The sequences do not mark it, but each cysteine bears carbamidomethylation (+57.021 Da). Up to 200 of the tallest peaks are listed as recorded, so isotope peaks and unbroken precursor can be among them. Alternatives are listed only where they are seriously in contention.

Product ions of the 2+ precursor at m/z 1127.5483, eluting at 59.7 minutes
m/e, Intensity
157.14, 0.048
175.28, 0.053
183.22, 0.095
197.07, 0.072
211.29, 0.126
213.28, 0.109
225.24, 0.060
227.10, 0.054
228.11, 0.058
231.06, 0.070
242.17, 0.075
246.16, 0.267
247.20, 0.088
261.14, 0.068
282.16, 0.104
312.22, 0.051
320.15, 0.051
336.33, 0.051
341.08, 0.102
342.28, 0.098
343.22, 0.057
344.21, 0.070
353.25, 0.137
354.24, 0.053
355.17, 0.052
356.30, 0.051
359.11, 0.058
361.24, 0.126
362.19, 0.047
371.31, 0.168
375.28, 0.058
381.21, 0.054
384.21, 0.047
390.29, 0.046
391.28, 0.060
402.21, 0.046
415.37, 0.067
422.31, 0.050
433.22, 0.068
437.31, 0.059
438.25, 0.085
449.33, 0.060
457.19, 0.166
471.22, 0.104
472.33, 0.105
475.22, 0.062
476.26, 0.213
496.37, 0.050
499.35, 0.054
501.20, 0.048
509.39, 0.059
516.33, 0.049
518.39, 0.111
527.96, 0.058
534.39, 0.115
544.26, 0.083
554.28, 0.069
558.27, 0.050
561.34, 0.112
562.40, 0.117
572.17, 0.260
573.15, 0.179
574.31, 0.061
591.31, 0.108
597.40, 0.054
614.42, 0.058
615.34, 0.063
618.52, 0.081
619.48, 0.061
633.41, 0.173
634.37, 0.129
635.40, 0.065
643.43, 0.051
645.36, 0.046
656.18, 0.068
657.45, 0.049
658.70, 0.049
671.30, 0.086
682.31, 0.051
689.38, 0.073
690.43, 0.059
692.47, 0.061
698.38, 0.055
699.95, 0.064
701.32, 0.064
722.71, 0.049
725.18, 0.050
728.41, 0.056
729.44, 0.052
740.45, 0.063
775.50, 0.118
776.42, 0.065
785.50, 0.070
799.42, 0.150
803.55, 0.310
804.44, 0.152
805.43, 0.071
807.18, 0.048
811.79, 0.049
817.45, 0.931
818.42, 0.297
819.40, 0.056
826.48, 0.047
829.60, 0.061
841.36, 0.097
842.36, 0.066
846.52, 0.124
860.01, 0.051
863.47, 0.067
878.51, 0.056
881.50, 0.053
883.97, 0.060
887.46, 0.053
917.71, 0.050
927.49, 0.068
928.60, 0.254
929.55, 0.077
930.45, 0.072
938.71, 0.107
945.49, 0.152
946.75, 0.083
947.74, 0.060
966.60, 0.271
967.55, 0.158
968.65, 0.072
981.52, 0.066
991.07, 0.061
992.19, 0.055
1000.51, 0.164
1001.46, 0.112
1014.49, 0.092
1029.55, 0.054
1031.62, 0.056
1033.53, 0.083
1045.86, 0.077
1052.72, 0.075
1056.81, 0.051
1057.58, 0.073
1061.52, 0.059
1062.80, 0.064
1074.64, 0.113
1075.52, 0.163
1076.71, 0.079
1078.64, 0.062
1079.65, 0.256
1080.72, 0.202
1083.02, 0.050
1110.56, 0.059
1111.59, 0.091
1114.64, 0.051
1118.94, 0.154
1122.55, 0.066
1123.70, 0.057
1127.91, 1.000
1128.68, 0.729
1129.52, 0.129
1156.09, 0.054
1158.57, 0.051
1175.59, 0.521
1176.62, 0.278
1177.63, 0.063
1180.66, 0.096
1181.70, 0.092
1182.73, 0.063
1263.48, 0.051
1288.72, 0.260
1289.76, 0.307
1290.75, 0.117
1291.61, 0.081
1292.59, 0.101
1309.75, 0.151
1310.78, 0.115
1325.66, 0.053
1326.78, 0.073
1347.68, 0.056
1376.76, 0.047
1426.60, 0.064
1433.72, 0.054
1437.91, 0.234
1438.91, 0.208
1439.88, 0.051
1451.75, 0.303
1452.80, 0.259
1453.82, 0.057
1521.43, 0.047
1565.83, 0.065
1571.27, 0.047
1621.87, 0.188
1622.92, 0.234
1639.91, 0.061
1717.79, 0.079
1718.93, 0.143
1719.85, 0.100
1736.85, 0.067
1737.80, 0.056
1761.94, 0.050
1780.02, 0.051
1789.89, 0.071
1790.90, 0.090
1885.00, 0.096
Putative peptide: KLEFDGLYITEQPEDDDVK (prob. 99%)
Calculated monoisotopic mass: 2253.0689 Da; Mass error: +5.8 ppm; Share of listed intensity explained: 37%; Cleavages seen: 14 of 18; Protein: Ryanodine receptor 1 (RYR1, P21817); Protein positions: 4681-4699; Neutral mass: 2253.082 Da; Stretches of unproven order: K1-L2, G6-L7, P13-E14, V18-K19
Fragment ions:
mz,ion
817.45,y7
1175.59,y10
803.55,b7
1451.75,y12
818.42,y7+i
1176.62,y10+i
966.60,b8
246.16,y2
1288.72,y11
1452.80,y12+i
1079.65,b9
1437.91,b12
1622.92,y14+i
476.26,y4
1438.91,b12+i
1080.72,b9+i
1621.87,y14
633.41,b5
371.31,b3
967.55,b8+i
804.44,b7+i
945.49,y8
1309.75,b11
799.42,y7-H2O
353.25,b3-H2O
361.24,y3
775.50,a7
1310.78,b11+i
1074.64,y9
518.39,b4
591.31,y5
1180.66,b10
242.17,b2
1057.58,y9-NH3
785.50,b7-H2O
927.49,y8-H2O
1736.85,y15
615.34,b5-H2O
225.24,b2-NH3
1737.80,y15+i
1433.72,y12-H2O
1158.57,y10-NH3
1761.94,b15-NH3

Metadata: Source organism: Homo sapiens. Experimental condition: material: skeletal muscle biopsy; clinical group: healthy (no neuromuscular disorder); extract: whole tissue protein lysate, tryptic digest. Peptides were produced with trypsin as the protease. Measured on Orbitrap Fusion Lumos (HCD). Expect fragment mass errors of up to 0.5 m/z.